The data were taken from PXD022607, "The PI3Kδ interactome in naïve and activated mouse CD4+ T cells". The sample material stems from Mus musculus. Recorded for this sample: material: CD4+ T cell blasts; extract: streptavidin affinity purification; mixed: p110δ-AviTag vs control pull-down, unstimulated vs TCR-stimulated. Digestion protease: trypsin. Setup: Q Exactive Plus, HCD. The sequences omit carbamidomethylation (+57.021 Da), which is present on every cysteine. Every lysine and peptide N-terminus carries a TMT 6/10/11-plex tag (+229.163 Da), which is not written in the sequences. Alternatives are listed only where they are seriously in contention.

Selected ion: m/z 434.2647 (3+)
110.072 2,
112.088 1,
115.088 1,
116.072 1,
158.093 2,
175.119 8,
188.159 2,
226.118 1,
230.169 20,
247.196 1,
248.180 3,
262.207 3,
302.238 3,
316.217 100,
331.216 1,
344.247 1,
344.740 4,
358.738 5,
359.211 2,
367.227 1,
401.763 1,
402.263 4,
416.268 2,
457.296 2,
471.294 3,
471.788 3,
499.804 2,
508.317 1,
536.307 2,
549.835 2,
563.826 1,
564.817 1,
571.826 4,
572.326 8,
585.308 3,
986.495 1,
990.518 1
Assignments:
tag ion: 230.169
y1: 175.119
b2++: 358.738
b4++: 471.294
y5: 585.308
y6++: 471.788
b5++: 499.804
b1: 359.211
y1-NH3: 158.093
b6++: 563.826
a1: 331.216
immonium R-NH3: 112.088
Candidates:
  EKPQGQR	0.90
Formula: C50[13C]8H99N15[15N]2O16
Theoretical neutral mass: 1299.7665 Da
Matched intensity: 25%
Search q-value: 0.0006
Protein: Echinoderm microtubule-associated protein-like 4 (Eml4, Q3UMY5)
Residues: 120-126
Species: Mus musculus
Observed mass: 1299.772 Da
Order not fixed by the main ion series: P3-Q4